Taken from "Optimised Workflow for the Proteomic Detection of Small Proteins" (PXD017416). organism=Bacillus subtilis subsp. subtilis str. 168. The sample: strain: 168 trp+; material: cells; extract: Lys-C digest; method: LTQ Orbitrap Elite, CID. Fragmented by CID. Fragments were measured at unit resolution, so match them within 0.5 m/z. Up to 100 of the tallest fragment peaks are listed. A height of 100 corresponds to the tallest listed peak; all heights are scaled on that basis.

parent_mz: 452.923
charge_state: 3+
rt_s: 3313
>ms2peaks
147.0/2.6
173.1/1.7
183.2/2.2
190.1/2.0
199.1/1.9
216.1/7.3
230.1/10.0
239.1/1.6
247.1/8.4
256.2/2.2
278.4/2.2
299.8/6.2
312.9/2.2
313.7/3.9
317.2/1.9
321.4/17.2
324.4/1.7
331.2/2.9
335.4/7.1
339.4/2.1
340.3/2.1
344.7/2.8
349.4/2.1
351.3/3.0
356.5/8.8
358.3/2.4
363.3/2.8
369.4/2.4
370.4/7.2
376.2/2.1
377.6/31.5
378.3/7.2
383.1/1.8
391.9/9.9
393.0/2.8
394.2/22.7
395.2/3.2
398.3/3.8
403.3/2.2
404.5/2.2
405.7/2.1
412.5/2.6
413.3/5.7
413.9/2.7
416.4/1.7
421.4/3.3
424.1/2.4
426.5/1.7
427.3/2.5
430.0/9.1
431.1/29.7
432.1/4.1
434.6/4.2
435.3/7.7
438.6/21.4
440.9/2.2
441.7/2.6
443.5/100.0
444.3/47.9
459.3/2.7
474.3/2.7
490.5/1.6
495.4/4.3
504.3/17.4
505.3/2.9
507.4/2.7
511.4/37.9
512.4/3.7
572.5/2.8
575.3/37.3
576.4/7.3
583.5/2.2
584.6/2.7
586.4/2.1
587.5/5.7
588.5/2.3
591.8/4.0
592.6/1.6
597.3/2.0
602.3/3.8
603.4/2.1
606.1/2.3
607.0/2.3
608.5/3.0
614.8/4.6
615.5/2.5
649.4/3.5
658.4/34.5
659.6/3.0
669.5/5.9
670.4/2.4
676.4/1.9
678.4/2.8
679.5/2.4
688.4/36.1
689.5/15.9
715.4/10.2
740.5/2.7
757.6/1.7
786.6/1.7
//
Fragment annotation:
* 230.1 = b3^2
* 331.2 = b2
* 391.9 = b6^2
* 431.1 = a3
* 459.3 = b3
* 504.3 = y4
* 505.3 = y4 M+1
* 575.3 = y5
* 576.4 = y5 M+1
* 669.5 = b5
* 670.4 = b5 M+1
* 688.4 = y6
* 689.5 = y6 M+1
Best hit: (carb)-MRKPIIAGNWK [toss-up, 60%]
Neutral mass: 1355.747 Da